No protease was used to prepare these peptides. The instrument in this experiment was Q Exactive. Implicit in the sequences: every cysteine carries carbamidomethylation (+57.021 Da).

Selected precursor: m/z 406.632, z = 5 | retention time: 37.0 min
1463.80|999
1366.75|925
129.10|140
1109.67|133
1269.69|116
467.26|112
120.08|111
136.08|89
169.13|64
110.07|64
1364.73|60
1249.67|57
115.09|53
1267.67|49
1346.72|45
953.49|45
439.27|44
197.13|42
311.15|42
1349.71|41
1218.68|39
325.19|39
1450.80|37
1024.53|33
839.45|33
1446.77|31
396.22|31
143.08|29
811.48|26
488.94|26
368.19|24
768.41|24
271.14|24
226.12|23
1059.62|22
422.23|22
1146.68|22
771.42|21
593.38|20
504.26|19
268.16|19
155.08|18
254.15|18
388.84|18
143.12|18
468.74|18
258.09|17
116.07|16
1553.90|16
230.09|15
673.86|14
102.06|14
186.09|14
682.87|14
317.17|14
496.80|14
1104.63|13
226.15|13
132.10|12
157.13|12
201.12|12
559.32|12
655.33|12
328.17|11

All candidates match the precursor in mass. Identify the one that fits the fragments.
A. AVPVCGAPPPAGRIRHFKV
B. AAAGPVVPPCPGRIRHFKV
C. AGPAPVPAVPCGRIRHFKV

B. b and y ions matched in the spectrum: 3 for A, 9 for B and 3 for C.

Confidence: almost certain, 99%
Peak labels: 110.07 [immonium H]; 115.09 [a2]; 120.08 [immonium F]; 143.08 [b2]; 155.08 [int(GP)]; 197.13 [y3++]; 226.12 [int(AGP)]; 230.09 [int(PC-CO)]; 254.15 [int(GPV)]; 258.09 [int(PC)]; 271.14 [b4]; 325.19 [int(AGPV)]; 368.19 [b5]; 439.27 [a6]; 467.26 [b6]; 1109.67 [y9]; 1269.69 [y10]; 1349.71 [y11-NH3]; 1366.75 [y11]; 1446.77 [y12-NH3]; 1463.80 [y12]